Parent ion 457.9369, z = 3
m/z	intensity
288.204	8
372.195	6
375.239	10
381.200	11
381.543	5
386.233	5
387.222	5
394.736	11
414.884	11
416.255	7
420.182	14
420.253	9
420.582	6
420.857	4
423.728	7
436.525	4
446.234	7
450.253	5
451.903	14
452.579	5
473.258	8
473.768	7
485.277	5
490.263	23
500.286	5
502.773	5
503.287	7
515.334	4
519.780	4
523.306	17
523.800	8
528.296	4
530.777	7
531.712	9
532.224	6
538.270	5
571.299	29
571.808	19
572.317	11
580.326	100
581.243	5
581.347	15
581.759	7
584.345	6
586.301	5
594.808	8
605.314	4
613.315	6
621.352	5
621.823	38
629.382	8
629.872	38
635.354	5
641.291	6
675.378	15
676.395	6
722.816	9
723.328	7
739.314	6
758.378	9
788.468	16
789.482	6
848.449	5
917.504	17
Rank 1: LVNKELGKDVTR, probability 99%
Modified residues: none; Molecular formula: C59H106N18O19; Error: +0.5 ppm; Cleavages seen: 8 of 11; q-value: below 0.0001
Peak identities:
375.24,y3
387.22,y10(3+)
394.74,y7(2+)
450.25,y8-H2O(2+)
485.28,internal NKEL
490.26,y4
523.31,y9(2+)
571.81,y10-NH3(2+)
580.33,y10(2+)
584.35,b5
621.35,y11-NH3(2+)
629.87,y11(2+)
675.38,y6
788.47,y7
917.50,y8

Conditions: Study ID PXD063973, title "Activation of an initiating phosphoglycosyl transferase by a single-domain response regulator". Organism(s): Myxococcus xanthus DK 1622. Peptides were produced with trypsin as the protease. How were the spectra acquired? On Orbitrap Exploris 480, using HCD.